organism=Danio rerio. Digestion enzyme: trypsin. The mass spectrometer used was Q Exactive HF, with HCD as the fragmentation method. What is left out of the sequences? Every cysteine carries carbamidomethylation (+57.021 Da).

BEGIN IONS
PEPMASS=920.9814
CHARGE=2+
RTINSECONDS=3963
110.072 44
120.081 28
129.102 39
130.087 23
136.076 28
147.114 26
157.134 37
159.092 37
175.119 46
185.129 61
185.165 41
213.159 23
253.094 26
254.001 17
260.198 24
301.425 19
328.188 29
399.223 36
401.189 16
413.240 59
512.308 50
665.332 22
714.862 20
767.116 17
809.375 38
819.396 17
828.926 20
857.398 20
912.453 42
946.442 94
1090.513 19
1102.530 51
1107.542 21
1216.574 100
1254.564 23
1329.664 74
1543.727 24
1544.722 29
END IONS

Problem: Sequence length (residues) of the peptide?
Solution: It has 16 residues.

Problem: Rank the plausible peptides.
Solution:
* AIIDVINGVHYNDIER, very high, 99%

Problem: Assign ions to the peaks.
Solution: y1 175.119, y6 809.375, y7 946.442, y9 1102.530, y10 1216.574, y11 1329.664, y11++ 665.332, y12++ 714.862, y14++ 828.926, b2 185.129, b4 413.240, b5 512.308, a2 157.134, internal VI-CO 185.165, internal VI 213.159, internal IDV 328.188, immonium H 110.072, immonium Y 136.076

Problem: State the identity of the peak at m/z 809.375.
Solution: The peak at m/z 809.375 is assigned to y6, which represents the last 6 residues (YNDIER), charge 1+.

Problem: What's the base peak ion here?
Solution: m/z 1216.574 corresponds to y10, i.e. the last 10 residues (NGVHYNDIER), charge 1+.